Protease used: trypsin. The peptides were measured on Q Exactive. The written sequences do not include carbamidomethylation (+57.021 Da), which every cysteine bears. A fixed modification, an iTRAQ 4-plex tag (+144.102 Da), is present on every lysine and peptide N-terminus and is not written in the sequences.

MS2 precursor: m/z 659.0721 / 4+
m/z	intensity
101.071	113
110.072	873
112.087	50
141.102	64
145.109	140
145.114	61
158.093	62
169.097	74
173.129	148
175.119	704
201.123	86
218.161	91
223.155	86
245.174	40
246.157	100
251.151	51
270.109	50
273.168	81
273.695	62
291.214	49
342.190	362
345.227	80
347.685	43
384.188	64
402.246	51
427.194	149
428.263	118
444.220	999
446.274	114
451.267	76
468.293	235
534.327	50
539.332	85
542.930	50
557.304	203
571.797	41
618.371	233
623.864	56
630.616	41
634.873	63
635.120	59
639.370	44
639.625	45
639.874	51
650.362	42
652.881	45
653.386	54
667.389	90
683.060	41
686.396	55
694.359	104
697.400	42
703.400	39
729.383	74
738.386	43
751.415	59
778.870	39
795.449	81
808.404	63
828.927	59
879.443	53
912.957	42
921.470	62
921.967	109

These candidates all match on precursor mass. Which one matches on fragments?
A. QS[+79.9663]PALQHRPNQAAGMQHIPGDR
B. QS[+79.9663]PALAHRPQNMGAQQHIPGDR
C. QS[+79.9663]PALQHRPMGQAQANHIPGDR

C, namely QS[+79.9663]PALQHRPMGQAQANHIPGDR.

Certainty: secure, 99%
Ion assignments:
- 101.071: Q immonium
- 110.072: H immonium
- 112.087: R-NH3 immonium
- 141.102: PA-CO internal
- 145.109: whole tag
- 158.093: y1-NH3
- 169.097: PA internal
- 175.119: y1
- 223.155: HI-CO internal
- 245.174: a1
- 251.151: HI internal
- 270.109: PGD internal
- 273.168: b1
- 342.190: b2-H3PO4
- 347.685: y6++
- 427.194: y4-NH3
- 444.220: y4
- 542.930: b13+++
- 557.304: y5
- 694.359: y6
- 703.400: PALQHR internal
- 729.383: b12-H3PO4++
- 751.415: b6-H3PO4
- 808.404: y7
- 828.927: b14-H3PO4++
- 879.443: y8
- 921.470: b16-H3PO4++
- 921.967: b16-H3PO4++ isotope